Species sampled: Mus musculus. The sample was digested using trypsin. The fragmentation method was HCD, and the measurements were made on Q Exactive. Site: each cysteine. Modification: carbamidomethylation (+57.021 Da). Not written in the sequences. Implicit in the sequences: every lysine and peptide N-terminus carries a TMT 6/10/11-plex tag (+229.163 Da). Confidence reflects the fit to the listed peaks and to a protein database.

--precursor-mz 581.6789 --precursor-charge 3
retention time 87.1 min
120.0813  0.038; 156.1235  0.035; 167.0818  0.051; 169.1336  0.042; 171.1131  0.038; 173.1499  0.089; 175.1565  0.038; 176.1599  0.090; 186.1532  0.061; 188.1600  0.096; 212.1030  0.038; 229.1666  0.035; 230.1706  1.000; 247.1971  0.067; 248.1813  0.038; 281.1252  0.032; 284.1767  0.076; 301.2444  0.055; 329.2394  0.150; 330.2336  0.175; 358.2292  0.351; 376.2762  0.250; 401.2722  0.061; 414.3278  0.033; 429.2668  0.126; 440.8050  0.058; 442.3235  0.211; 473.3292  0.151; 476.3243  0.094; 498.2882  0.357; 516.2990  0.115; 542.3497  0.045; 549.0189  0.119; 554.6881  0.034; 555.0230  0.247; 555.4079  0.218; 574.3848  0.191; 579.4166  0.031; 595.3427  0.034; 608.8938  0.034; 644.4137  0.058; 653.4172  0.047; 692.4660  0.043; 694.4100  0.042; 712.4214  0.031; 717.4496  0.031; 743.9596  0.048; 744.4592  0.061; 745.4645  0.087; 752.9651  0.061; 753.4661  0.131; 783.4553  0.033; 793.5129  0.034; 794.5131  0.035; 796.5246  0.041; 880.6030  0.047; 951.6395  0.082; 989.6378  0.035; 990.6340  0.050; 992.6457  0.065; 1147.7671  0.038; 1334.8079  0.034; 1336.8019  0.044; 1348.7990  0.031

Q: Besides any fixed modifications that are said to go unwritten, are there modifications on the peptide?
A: Yes. Modification(s): phosphorylation on S3.

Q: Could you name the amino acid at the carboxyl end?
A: Residue: lysine (K).

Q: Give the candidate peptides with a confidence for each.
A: QAS[Phospho]PVAFKK, probability 99%

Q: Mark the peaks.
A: [(376.2762, "y1"), (880.6030, "y3"), (440.8050, "y3(2+)"), (951.6395, "y4"), (476.3243, "y4(2+)"), (1147.7671, "y6"), (574.3848, "y6(2+)"), (358.2292, "b1"), (429.2668, "b2"), (608.8938, "y7-H3PO4(2+)"), (644.4137, "y8-H3PO4(2+)"), (498.2882, "b3-H3PO4"), (595.3427, "b4-H3PO4"), (694.4100, "b5-H3PO4"), (330.2336, "a1"), (401.2722, "a2"), (549.0189, "parent-H3PO4(3+)"), (120.0813, "imm F"), (230.1706, "tag ion")]

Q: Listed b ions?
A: b1 and b2.

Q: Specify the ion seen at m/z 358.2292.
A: m/z: 358.2292 | Ion: b1 | Description: the first residue (Q), charge 1+

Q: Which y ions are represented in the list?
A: y1, y3, y4 and y6.

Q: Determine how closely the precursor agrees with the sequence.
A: Using the theoretical m/z of 581.6773, one obtains an error of +2.8 ppm.